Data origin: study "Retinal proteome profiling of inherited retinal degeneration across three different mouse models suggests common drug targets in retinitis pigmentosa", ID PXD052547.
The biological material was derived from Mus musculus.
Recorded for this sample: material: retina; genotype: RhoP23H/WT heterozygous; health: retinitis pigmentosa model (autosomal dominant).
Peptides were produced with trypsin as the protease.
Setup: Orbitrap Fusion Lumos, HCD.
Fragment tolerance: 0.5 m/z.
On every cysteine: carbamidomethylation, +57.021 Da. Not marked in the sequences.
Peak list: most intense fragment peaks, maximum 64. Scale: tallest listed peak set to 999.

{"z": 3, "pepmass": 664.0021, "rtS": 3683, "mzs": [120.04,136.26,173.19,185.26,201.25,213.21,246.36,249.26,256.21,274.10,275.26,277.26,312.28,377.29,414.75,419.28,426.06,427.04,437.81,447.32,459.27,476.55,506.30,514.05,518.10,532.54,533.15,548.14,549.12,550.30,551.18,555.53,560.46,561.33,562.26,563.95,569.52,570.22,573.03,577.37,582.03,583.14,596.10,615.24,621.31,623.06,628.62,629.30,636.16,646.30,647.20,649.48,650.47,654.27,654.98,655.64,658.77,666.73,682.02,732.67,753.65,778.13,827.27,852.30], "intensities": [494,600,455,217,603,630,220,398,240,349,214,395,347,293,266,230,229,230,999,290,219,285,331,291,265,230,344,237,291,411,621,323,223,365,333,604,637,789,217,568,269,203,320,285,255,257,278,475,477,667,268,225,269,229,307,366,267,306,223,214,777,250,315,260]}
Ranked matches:
#1 GFGHIGIAVPDVYSACK(carb)R 90%
PTMs: carbamylation on K17 | Chemical formula: C88H136N26O25S | Monoisotopic mass: 1988.9891 Da | Precursor mass error: -2.3 ppm | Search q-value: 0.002 | Protein: Lactoylglutathione lyase (Glo1, Q9CPU0) | Neutral mass: 1988.984 Da
Ions assigned: 120.04 = immonium F, 136.26 = immonium Y, 377.29 = b8^2+, 427.04 = b9^2+, 506.30 = y3, 533.15 = b11^2+, 560.46 = y4-NH3, 569.52 = b6, 570.22 = y9^2+, 577.37 = y4, 654.98 = y11^2+, 753.65 = b8, 827.27 = y6